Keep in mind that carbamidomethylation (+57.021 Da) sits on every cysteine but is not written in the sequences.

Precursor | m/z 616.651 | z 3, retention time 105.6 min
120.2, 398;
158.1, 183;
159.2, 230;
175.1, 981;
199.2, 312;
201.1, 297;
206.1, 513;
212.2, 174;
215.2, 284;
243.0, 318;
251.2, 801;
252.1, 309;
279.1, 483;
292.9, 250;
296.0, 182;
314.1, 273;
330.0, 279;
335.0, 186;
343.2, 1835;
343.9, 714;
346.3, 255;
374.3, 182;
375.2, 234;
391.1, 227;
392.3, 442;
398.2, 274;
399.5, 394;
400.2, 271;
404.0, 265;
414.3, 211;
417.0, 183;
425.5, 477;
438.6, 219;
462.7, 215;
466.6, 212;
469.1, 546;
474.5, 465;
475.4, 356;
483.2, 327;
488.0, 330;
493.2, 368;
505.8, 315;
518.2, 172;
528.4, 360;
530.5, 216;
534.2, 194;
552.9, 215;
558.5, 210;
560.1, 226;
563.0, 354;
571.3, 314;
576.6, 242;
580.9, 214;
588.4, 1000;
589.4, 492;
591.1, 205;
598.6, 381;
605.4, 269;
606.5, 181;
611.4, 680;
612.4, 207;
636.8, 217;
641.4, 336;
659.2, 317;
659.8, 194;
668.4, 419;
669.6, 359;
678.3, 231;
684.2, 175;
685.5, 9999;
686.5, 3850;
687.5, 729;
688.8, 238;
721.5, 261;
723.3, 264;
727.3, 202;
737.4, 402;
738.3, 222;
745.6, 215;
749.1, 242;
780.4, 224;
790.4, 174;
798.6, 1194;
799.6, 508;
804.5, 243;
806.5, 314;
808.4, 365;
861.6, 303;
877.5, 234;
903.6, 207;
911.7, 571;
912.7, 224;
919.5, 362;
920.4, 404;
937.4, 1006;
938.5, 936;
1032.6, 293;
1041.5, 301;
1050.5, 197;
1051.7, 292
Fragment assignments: 685.5 [y5], 686.5 [y5 iso1], 343.2 [y5++], 798.6 [y6], 937.4 [b8], 588.4 [y4], 175.1 [y1], 251.2 [a2], 911.7 [y7], 799.6 [y6 iso1], 589.4 [y4 iso1], 392.3 [b3], 737.4 [b6], 120.2 [imm F], 493.2 [b4], 808.4 [b7], 159.2 [imm W], 912.7 [y7 iso1], 738.3 [b6 iso1], 1050.5 [b9]
ID: MFITDEAELLPNWLR [99%]
PTMs: none | Chemical formula: C85H130N20O24S | Calculated mass: 1846.9288 Da | Explained intensity: 51% | Backbone bonds with an ion: 9 of 14 | Source protein: Chaperone protein HtpG (htpG, A9W1H7) | Organism: Methylorubrum extorquens | Observed mass: 1846.931 Da | Order taken from the database: M1-I3, D5-E6, N12-L14

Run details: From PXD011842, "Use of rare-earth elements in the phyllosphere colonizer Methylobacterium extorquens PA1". The sample is from Methylorubrum extorquens PA1. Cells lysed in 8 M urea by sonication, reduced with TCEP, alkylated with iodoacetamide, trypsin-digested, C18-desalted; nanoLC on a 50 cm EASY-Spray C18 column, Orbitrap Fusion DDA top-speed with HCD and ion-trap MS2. Conditions of this sample: strain: PA1; material: bacterial cells. The digestion used trypsin. MS2 spectra: HCD, acquired on Orbitrap Fusion. MS2 resolution: low (0.5 m/z tolerance).